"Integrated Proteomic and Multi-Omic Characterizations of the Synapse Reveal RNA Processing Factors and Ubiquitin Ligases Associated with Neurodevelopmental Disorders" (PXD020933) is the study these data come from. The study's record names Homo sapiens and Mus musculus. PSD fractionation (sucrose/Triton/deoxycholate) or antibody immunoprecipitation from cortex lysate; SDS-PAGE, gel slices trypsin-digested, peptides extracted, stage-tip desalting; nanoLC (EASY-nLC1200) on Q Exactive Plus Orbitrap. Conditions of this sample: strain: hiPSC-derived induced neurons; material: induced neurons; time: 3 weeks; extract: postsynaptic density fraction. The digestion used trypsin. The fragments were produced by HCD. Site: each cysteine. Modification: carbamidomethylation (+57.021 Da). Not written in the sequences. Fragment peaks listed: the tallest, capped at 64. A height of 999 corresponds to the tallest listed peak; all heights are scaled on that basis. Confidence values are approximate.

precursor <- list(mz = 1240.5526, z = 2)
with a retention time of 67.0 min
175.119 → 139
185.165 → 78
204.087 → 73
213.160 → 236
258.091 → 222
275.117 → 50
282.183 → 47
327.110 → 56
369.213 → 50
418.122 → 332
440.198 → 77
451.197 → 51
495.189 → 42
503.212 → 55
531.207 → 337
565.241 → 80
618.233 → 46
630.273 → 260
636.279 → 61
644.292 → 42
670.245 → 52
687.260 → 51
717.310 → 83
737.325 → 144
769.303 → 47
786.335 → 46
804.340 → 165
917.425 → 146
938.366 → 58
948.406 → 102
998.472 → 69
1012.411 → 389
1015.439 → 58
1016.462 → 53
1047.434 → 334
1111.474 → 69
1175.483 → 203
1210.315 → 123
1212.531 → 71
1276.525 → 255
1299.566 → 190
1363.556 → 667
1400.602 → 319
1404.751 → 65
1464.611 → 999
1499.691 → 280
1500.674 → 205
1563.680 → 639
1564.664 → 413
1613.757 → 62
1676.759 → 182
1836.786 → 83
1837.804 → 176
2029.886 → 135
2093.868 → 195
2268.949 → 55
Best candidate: LVSSPCCIVTSTYGW[Dioxidation]TANM[Oxidation]ER
How sure: 90%
Other candidates: none found
Formula: C103H162N28O37S3
Precursor mass error: +3.6 ppm
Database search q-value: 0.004
Neutral mass: 2479.091 Da
Order taken from the database: L1-V2, P5-C6, G14-W15, M19-E20
Peaks accounted for:
175.119	y1 +R
451.197	y3 +M[Oxidation]E
565.241	y4 +N
636.279	y5 +A
737.325	y6 +T
1012.411	y8 +GW[Dioxidation]
1175.483	y9 +Y
1276.525	y10 +T
1363.556	y11 +S
1464.611	y12 +T
1563.680	y13 +V
1676.759	y14 +I
1836.786	y15 +C
2093.868	y17 +PC
1047.434	y17++
213.160	b2 +LV
804.340	b7
917.425	b8 +I
2029.886	b18
938.366	y7-NH3
1111.474	y9-CH4SO
1212.531	y10-CH4SO
1299.566	y11-CH4SO
1400.602	y12-CH4SO
1015.439	y17-CH4SO++
282.183	b3-H2O
369.213	b4-H2O
786.335	b7-H2O
998.472	b9-H2O
185.165	a2
258.091	int PC
418.122	int PCC
531.207	int PCCI
630.273	int PCCIV
1837.804	y15 isotope